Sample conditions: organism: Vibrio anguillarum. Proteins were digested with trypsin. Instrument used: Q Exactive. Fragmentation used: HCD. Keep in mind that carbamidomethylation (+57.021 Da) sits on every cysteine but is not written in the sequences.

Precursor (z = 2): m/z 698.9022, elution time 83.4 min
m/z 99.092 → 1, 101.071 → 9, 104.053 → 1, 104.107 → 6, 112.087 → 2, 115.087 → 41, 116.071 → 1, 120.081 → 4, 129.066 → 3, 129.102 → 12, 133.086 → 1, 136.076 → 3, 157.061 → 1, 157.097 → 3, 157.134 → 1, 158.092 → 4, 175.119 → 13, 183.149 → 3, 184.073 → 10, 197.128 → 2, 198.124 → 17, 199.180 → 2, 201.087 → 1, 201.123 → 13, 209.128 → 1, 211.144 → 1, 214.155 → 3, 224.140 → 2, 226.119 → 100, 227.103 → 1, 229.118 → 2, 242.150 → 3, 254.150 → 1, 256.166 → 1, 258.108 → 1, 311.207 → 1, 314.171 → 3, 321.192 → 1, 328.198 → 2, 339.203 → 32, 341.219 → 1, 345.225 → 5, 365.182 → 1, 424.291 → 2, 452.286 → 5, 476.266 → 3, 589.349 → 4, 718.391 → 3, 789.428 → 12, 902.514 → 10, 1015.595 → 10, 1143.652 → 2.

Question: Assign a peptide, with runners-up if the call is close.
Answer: (carb)-IPQLIAEIMGLR
Confidence in the match: 90%
Also possible: n/a

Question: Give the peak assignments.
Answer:
mz,ion
101.07,immonium Q
104.05,immonium M
112.09,immonium R-17
129.10,a1
157.10,b1
158.09,y1-17
175.12,y1
254.15,b2
314.17,int(IAE)
328.20,y3-17
339.20,int(PQL)
345.23,y3
365.18,b3-17
452.29,int(PQLI)
476.27,y4
589.35,y5
718.39,y6
789.43,y7
902.51,y8
1015.60,y9
1143.65,y10

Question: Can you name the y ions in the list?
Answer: y1, y3, y4, y5, y6, y7, y8, y9 and y10.